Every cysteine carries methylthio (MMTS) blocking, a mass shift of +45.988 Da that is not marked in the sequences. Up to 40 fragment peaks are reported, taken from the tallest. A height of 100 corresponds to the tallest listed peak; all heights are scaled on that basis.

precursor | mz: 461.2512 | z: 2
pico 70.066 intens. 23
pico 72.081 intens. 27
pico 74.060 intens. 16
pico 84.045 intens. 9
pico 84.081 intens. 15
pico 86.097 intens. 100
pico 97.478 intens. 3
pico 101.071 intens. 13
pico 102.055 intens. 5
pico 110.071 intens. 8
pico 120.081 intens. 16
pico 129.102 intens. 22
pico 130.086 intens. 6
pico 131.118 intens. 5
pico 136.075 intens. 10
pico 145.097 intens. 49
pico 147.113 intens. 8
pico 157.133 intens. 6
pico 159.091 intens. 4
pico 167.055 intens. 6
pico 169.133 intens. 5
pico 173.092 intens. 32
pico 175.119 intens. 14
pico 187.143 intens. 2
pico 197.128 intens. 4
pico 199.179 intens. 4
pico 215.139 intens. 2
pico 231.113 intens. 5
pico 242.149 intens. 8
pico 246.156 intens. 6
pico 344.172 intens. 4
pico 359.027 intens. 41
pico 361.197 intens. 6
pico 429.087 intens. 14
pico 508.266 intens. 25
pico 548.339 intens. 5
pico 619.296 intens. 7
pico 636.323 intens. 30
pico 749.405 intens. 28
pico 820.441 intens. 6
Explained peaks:
| m/z | ion |
|---|---|
| 175.119 | y1+ +R |
| 361.197 | y2+ +W |
| 508.266 | y3+ +F |
| 636.323 | y4+ +Q |
| 749.405 | y5+ +L |
| 820.441 | y6+ +A |
| 173.092 | b2+ +TA |
| 344.172 | y2-NH3+ |
| 619.296 | y4-NH3+ |
| 74.060 | a1+ |
| 145.097 | a2+ |
| 242.149 | internal-LQ |
| 84.045 | Q-NH3 immonium |
| 86.097 | L/I immonium |
| 101.071 | Q immonium |
| 120.081 | F immonium |
| 159.091 | W immonium |
Ranked matches:
1. TALQFWR [0.99]
Formula: C44H64N12O10 | Mass error: +1.1 ppm | Share of listed intensity explained: 61% | Backbone bonds with an ion: 6 of 6 | Protein: ATP-dependent permease PDR12 (PDR12, Q02785) | Location: 1168-1174 | Protein's organism: Saccharomyces cerevisiae | Neutral mass: 920.488 Da | Order taken from the database: none

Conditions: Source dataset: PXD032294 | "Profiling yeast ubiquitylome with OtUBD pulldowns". This one is from Saccharomyces cerevisiae. Protease for the digest: trypsin. MS instrument: Q Exactive.